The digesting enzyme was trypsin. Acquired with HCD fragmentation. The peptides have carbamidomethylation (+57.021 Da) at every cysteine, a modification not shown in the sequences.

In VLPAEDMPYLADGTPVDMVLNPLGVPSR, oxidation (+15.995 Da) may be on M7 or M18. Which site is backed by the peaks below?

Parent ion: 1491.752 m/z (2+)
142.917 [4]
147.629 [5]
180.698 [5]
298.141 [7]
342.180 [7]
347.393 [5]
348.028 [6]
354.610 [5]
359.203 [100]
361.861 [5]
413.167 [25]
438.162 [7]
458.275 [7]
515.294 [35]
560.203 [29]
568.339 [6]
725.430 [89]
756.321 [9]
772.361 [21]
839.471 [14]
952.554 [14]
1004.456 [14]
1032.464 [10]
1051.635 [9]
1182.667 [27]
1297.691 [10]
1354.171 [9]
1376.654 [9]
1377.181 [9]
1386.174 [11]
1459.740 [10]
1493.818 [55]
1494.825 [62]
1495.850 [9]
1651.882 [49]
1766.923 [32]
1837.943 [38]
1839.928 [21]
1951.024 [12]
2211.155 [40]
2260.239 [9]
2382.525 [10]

M7 is the modified position, so the peptide reads VLPAEDM(+15.99)PYLADGTPVDMVLNPLGVPSR. With the modification on M7 there is a fit to y14 at 1493.818, y16 at 1651.882 and y21 at 2211.155; with it on M18 there is not.

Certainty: high
Fragment annotation: 359.20 [y3], 458.28 [y4], 515.29 [y5], 725.43 [y7], 839.47 [y8], 952.55 [y9], 1051.64 [y10], 1182.67 [y11], 1297.69 [y12], 1493.82 [y14], 1651.88 [y16], 1766.92 [y17], 1837.94 [y18], 1951.02 [y19], 2211.16 [y21], 772.36 [b7], 1032.46 [b9], 342.18 [y3-NH3], 1376.65 [y26-H2O 2+], 1377.18 [y26-NH3 2+], 298.14 [int. PAE], 413.17 [int. PAED], 560.20 [int. PAEDM(+15.99)], 1494.83 [y14 iso1]